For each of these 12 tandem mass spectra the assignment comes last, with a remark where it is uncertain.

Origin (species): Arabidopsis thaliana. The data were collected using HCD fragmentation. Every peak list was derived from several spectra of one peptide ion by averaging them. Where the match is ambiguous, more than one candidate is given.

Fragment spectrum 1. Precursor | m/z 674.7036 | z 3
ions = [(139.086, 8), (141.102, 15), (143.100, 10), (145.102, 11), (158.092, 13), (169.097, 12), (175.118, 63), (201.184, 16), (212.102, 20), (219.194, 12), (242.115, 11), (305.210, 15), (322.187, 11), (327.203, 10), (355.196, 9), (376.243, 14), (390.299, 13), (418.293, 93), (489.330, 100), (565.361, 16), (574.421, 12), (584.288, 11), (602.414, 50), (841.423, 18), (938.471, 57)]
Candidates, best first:
#1 [+304.2054]-LALVPNGDPSGLFFDR (0.90)
Modifications: an iTRAQ 8-plex tag on the N-terminus; Matched intensity: 78%
Peak assignments: 175.118 y1+, 584.288 y4+, 841.423 y7+, 938.471 y8+, 418.293 b1+, 489.330 b2+, 602.414 b3+, 158.092 y1-NH3+, 390.299 a1+, 574.421 a3+, 212.102 internal PN, 242.115 internal PSG, 355.196 internal PSGL, 305.210 tag ion

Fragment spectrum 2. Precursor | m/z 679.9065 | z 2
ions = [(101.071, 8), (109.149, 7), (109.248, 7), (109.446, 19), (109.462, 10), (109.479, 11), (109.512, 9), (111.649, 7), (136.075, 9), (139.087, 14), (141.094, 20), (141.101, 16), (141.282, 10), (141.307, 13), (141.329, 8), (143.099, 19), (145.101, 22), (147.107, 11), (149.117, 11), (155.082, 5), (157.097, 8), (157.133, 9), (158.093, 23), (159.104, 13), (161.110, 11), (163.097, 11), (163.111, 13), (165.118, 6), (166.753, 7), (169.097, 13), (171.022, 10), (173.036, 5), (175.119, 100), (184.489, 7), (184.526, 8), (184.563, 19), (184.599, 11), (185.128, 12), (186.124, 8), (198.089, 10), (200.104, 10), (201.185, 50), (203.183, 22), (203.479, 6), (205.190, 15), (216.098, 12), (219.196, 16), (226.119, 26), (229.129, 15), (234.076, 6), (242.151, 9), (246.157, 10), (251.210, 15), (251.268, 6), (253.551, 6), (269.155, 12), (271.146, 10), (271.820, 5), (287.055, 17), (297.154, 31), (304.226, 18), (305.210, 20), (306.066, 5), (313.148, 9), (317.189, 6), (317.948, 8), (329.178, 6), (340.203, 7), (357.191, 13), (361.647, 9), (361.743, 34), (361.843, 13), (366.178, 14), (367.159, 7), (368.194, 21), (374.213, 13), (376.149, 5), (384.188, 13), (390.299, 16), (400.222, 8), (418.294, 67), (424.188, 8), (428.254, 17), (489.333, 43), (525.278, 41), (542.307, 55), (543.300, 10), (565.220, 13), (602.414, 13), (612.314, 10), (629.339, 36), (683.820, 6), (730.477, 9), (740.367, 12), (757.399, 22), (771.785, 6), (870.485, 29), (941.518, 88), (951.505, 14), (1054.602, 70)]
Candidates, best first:
#1 [+304.2054]-IALQSPAGAAR (0.99)
Modifications: an iTRAQ 8-plex tag on the N-terminus; Matched intensity: 47%
Peak assignments: 175.119 y1+, 246.157 y2+, 317.189 y3+, 374.213 y4+, 542.307 y6+, 629.339 y7+, 757.399 y8+, 870.485 y9+, 941.518 y10+, 418.294 b1+, 489.333 b2+, 602.414 b3+, 730.477 b4+, 158.093 y1-NH3+, 229.129 y2-NH3+, 357.191 y4-NH3+, 525.278 y6-NH3+, 612.314 y7-NH3+, 740.367 y8-NH3+, 390.299 a1+, 200.104 internal AGA, 226.119 internal PAG, 297.154 internal PAGA, 313.148 internal QSP, 329.178 internal LQS, 368.194 internal PAGAA, 384.188 internal QSPA, 400.222 internal ALQS, 101.071 imm(Q), 305.210 tag ion

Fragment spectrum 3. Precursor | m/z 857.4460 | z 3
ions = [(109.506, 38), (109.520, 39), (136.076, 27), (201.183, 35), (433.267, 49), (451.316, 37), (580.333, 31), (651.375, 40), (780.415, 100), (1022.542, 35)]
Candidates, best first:
#1 [+304.2054]-QFAELEAFSQFSSDLDK[+304.2054] (0.90)
Modifications: an iTRAQ 8-plex tag on the N-terminus and an iTRAQ 8-plex tag on K17; Matched intensity: 68%
Peak assignments: 451.316 y1+, 433.267 b1+, 580.333 b2+, 651.375 b3+, 780.415 b4+, 1022.542 b6+

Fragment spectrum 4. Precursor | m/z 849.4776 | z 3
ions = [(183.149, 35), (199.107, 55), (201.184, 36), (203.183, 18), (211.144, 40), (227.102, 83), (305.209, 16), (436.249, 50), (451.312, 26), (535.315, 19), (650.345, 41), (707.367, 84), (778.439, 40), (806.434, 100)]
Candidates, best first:
#1 [+304.2054]-MVDGVPLVIPEVNPEAMK[+304.2054] (0.90)
Modifications: an iTRAQ 8-plex tag on the N-terminus and an iTRAQ 8-plex tag on K18; Matched intensity: 92%
Peak assignments: 451.312 y1+, 436.249 b1+, 535.315 b2+, 650.345 b3+, 707.367 b4+, 806.434 b5+, 778.439 a5+, 183.149 internal PL-CO, 199.107 internal PE-CO, 211.144 internal PL, 227.102 internal PE, 305.209 tag ion

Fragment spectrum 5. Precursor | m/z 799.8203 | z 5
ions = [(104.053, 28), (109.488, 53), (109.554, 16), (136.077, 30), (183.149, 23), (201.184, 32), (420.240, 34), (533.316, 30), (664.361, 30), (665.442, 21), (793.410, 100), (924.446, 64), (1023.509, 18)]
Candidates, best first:
#1 [+304.2054]-DIMEMVAPAGPMYQAGTLSGNPLAMTAGIHTLK[+304.2054] (0.60)
Peak assignments: 665.442 y3+, 420.240 b1+, 533.316 b2+, 664.361 b3+, 793.410 b4+, 924.446 b5+, 1023.509 b6+, 104.053 imm(M), 136.077 imm(Y)

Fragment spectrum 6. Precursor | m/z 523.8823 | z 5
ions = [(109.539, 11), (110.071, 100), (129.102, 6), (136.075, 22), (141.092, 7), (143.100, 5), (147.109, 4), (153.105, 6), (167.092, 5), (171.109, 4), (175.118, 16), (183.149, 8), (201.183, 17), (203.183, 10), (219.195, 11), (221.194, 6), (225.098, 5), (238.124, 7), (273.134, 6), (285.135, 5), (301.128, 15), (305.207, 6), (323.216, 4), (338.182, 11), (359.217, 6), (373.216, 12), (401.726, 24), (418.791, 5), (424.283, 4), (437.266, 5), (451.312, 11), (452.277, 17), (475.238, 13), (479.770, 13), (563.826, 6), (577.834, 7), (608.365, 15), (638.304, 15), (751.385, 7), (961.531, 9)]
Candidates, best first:
#1 [+304.2054]-FVGHGVGPVFHSEPLIYHYR (0.99)
Modifications: an iTRAQ 8-plex tag on the N-terminus; Matched intensity: 70%
Peak assignments: 175.118 y1+, 338.182 y2+, 475.238 y3+, 238.124 y3++, 638.304 y4+, 751.385 y5+, 961.531 y7+, 452.277 b1+, 608.365 b3+, 373.216 b4++, 401.726 b5++, 479.770 b7++, 577.834 b9++, 424.283 a1+, 225.098 internal HS, 273.134 internal YH-CO, 285.135 internal FH, 301.128 internal YH, 110.071 imm(H), 136.075 imm(Y), 305.207 tag ion

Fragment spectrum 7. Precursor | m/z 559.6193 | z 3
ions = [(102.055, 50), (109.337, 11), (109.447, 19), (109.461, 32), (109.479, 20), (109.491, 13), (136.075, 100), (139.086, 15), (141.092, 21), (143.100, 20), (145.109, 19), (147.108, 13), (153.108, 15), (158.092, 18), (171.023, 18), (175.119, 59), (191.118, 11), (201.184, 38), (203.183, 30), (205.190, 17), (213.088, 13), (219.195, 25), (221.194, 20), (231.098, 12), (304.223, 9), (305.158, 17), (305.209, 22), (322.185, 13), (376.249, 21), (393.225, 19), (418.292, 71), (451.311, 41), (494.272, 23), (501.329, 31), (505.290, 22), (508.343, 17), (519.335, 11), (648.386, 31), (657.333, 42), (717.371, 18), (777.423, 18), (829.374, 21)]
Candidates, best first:
#1 [+304.2054]-LTEEAGDYTAFR (0.99)
Modifications: an iTRAQ 8-plex tag on the N-terminus; Matched intensity: 54%
Peak assignments: 175.119 y1+, 322.185 y2+, 393.225 y3+, 494.272 y4+, 657.333 y5+, 829.374 y7+, 418.292 b1+, 519.335 b2+, 648.386 b3+, 777.423 b4+, 158.092 y1-NH3+, 305.158 y2-NH3+, 501.329 b2-H2O+, 213.088 internal TE-H2O, 231.098 internal TE, 102.055 imm(E), 136.075 imm(Y), 305.209 tag ion

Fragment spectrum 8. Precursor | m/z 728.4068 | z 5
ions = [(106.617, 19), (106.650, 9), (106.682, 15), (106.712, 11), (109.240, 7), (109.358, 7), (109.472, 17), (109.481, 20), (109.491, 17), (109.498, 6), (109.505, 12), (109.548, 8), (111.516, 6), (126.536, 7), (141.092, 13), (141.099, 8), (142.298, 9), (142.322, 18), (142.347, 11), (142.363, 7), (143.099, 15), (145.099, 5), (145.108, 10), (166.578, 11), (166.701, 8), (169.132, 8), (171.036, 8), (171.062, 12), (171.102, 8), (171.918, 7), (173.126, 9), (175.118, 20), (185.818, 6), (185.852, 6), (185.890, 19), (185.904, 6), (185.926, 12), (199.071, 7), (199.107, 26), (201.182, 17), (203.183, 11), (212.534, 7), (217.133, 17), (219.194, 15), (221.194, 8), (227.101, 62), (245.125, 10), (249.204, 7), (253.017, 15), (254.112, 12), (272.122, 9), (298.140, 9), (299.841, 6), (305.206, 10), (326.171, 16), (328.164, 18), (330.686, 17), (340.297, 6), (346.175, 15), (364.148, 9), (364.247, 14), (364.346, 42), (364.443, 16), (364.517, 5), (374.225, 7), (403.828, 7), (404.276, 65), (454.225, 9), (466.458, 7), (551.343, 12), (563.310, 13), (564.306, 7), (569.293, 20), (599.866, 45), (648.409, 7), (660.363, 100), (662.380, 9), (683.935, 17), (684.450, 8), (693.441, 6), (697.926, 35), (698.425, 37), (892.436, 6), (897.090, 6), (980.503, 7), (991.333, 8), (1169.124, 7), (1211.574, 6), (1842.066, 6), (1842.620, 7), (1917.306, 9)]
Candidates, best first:
#1 [+304.2054]-VFASGK[+304.2054]PVPFTAESLAPEVQNSIPSSLTR (0.90)
Modifications: an iTRAQ 8-plex tag on the N-terminus and an iTRAQ 8-plex tag on K6; Matched intensity: 36%
Peak assignments: 175.118 y1+, 563.310 y5+, 660.363 y6+, 330.686 y6++, 404.276 b1+, 551.343 b2+, 599.866 b6++, 648.409 b7++, 697.926 b8++, 254.112 internal PSS-H2O, 272.122 internal PSS, 298.140 internal APE, 326.171 internal PEV, 328.164 internal PFT-H2O, 346.175 internal PFT, 454.225 internal PEVQ, 305.206 tag ion, 564.306 y5+ iso1, 698.425 b8++ iso1

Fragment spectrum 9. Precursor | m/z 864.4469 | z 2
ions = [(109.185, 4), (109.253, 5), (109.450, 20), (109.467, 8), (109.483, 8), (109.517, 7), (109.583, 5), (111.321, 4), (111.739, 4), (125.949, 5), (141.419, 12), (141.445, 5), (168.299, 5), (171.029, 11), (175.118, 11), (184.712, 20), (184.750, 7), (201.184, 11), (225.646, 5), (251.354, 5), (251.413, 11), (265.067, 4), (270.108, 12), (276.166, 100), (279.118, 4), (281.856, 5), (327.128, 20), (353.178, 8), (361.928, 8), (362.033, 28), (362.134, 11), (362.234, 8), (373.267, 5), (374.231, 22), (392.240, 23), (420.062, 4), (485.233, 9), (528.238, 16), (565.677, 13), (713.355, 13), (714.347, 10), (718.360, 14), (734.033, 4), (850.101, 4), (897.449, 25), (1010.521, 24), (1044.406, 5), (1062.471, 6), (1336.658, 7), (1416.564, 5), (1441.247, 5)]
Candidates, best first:
#1 [+304.2054]-SPNDLPSPAPGDTR (0.90)
Modifications: an iTRAQ 8-plex tag on the N-terminus; Matched intensity: 48%
Peak assignments: 175.118 y1+, 276.166 y2+, 713.355 y7+, 897.449 y9+, 1010.521 y10+, 1336.658 y13+, 392.240 b1+, 718.360 b4+, 528.238 y5-NH3+, 270.108 internal PGD, 327.128 internal PND, 353.178 internal PSPA, 714.347 y7+ iso1

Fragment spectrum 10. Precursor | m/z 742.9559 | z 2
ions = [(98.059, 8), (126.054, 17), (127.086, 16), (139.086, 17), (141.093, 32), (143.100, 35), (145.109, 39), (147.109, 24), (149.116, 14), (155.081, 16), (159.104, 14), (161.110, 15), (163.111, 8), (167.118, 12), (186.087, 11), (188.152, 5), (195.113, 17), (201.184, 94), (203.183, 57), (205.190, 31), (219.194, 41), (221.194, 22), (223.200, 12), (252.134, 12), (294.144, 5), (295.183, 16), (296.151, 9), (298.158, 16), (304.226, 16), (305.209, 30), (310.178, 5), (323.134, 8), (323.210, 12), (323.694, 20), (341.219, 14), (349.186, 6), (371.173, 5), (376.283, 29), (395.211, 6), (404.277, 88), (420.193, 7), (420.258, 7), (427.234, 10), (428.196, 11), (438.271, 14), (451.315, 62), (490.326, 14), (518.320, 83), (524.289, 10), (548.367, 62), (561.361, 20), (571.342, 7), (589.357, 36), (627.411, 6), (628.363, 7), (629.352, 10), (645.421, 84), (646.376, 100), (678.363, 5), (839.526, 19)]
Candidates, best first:
#1 [+304.2054]-VNAGPPPPK[+304.2054] (0.99)
Modifications: an iTRAQ 8-plex tag on the N-terminus and an iTRAQ 8-plex tag on K9; Matched intensity: 52%
Peak assignments: 451.315 y1+, 548.367 y2+, 645.421 y3+, 839.526 y5+, 404.277 b1+, 518.320 b2+, 589.357 b3+, 646.376 b4+, 627.411 y3-H2O+, 571.342 b3-H2O+, 628.363 b4-H2O+, 629.352 b4-NH3+, 376.283 a1+, 490.326 a2+, 561.361 a3+, 127.086 internal GP-CO, 155.081 internal GP, 167.118 internal PP-CO, 186.087 internal NA, 195.113 internal PP, 252.134 internal GPP, 349.186 internal GPPP, 305.209 tag ion

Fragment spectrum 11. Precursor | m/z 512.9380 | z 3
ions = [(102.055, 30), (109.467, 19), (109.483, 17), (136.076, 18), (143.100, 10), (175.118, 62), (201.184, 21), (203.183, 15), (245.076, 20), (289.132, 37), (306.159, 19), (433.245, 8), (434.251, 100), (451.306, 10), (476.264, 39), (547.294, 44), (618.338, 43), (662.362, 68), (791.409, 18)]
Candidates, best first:
#1 [+304.2054]-ELDEQAAAVMR (0.99)
Modifications: an iTRAQ 8-plex tag on the N-terminus; Matched intensity: 80%
Peak assignments: 175.118 y1+, 306.159 y2+, 476.264 y4+, 547.294 y5+, 618.338 y6+, 434.251 b1+, 662.362 b3+, 791.409 b4+, 289.132 y2-NH3+, 245.076 internal DE, 102.055 imm(E)

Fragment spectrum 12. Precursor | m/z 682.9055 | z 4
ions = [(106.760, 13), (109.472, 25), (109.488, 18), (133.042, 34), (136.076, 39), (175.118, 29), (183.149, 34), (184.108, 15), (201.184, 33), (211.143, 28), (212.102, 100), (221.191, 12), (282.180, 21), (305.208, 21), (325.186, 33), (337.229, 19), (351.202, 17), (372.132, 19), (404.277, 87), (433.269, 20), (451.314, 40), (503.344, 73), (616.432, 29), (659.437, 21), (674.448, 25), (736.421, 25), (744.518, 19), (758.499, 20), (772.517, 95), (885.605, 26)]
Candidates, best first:
#1 [+304.2054]-VVLGVLAC[+57.0215]PNLPLASIAGNNK[+304.2054] (0.90)
Modifications: an iTRAQ 8-plex tag on the N-terminus, carbamidomethylation on C8 and an iTRAQ 8-plex tag on K21; Matched intensity: 53%
Peak assignments: 451.314 y1+, 736.421 y4+, 404.277 b1+, 503.344 b2+, 616.432 b3+, 772.517 b5+, 885.605 b6+, 744.518 a5+, 282.180 internal PLA, 325.186 internal PNL, 372.132 internal C[+57.0215]PN, 133.042 imm(C(cam)), 305.208 tag ion